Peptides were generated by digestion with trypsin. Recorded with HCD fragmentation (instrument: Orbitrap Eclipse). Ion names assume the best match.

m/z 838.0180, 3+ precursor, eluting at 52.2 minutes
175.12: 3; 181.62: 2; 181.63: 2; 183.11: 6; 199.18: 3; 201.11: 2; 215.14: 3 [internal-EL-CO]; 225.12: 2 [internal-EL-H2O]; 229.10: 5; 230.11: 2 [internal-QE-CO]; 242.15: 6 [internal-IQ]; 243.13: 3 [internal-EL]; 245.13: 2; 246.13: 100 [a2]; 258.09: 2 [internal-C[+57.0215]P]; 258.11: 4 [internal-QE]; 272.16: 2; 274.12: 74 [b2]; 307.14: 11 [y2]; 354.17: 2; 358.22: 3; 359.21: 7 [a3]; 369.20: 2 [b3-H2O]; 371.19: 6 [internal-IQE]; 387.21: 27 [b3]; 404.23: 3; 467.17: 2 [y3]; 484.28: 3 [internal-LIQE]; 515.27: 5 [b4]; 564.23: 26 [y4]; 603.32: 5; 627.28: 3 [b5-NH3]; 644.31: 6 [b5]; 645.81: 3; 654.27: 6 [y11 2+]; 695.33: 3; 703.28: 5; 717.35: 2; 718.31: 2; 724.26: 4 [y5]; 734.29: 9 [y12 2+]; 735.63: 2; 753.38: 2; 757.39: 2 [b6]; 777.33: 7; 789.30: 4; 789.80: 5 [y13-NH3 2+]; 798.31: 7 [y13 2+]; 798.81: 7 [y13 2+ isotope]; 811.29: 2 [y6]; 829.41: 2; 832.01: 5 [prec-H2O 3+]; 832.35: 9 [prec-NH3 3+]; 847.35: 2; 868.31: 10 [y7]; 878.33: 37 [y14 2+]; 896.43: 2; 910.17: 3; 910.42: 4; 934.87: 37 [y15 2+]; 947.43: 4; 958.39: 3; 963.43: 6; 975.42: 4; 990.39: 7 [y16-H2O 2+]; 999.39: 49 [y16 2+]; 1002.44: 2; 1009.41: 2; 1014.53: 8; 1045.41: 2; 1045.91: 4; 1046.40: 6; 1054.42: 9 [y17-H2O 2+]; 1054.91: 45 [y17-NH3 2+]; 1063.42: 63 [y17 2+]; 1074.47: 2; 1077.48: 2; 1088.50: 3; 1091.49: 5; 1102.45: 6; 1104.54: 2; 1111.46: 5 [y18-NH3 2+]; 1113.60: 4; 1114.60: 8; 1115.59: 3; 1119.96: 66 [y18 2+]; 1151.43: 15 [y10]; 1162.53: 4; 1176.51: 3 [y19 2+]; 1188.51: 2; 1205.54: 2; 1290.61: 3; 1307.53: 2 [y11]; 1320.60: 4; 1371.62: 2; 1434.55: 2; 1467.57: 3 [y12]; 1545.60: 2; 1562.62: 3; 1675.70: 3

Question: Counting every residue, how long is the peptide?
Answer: Residues: 20.

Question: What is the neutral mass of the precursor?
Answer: (m/z − 1.00728) × 3 = 2511.032 Da.

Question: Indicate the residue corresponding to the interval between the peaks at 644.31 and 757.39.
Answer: The distance between the peaks is 113.08, which fits the residue mass of leucine or isoleucine (L/I), 113.08.

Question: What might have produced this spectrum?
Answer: C[+57.0215]LIQELC[+57.0215]QC[+57.0215]RPGEGSC[+57.0215]PC[+57.0215]C[+57.0215]K - 0.99

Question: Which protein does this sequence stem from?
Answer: Twisted gastrulation BMP signaling modulator 1 (Twsg1, G3HZ28), residues 37 to 56.

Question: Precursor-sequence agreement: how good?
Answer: The expected m/z is 838.0158, making the error +2.6 ppm.

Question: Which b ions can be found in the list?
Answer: b2, b3, b4, b5 and b6.

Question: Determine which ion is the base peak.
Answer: The ion at m/z 246.13 is a2, corresponding to the first 2 residues (CL), charge 1+, minus CO.